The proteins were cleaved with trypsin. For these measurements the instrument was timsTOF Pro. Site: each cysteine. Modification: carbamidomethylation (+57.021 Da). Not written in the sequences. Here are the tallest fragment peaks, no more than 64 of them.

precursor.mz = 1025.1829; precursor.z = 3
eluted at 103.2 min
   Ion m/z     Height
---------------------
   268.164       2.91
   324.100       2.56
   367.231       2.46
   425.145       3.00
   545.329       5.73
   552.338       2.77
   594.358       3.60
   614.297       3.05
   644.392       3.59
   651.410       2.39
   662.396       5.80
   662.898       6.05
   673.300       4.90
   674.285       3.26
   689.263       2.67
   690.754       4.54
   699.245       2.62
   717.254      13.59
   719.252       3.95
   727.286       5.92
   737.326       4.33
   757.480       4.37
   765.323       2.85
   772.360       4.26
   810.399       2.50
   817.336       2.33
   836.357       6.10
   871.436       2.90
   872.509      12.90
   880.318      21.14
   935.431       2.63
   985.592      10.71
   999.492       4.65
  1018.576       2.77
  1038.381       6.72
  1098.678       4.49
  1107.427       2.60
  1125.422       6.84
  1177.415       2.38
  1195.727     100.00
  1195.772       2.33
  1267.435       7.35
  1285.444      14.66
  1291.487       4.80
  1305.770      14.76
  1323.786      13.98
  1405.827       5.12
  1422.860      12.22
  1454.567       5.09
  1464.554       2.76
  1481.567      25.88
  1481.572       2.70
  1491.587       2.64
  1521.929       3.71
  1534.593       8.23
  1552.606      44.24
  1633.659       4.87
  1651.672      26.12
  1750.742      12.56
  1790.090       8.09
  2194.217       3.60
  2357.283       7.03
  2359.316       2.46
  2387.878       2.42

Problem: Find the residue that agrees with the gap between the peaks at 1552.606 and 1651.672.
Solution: A difference of 99.066 is observed; it matches valine (V), residue mass 99.068.

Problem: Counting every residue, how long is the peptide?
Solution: 27 residues.

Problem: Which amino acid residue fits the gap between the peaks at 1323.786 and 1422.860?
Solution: Here the gap is 99.074, a match for valine (V) with its residue mass of 99.068.

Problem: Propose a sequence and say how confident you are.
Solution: YCTYEYGTSCPVAVVQPLLDLVIDGLK
Confidence: 0.99

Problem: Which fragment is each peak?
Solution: 268.16: internal-PVA, 324.10: b2, 367.23: internal-PVAV, 425.15: b3, 545.33: y5, 552.34: internal-PLLDL, 594.36: internal-PVAVVQ, 644.39: y6, 651.41: internal-PLLDLV, 662.40: y12++, 662.90: y12++ M+1, 689.26: a5, 699.25: b5-H2O, 717.25: b5, 757.48: y7, 872.51: y8, 880.32: b6, 985.59: y9, 1018.58: y19++, 1038.38: b8, 1098.68: y10, 1125.42: b9, 1195.73: y11, 1267.44: b10-H2O, 1285.44: b10, 1305.77: y12-H2O, 1323.79: y12, 1405.83: y13-NH3, 1422.86: y13, 1481.57: b12, 1521.93: y14, 1534.59: b13-H2O, 1552.61: b13, 1633.66: b14-H2O, 1651.67: b14, 1750.74: b15, 2194.22: y21, 2357.28: y22

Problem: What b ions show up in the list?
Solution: b2, b3, b5, b6, b8, b9, b10, b12, b13, b14 and b15.

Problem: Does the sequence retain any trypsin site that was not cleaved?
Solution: No missed sites.

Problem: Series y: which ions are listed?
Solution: y5, y6, y7, y8, y9, y10, y11, y12, y13, y14, y19, y21 and y22.

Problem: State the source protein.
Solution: Vitellogenin 3, phosvitinless isoform X1 (vtg3, A0A1S3T3I9, Salmo salar), residues 446 to 472 (not unique: other genes encoding it, 1).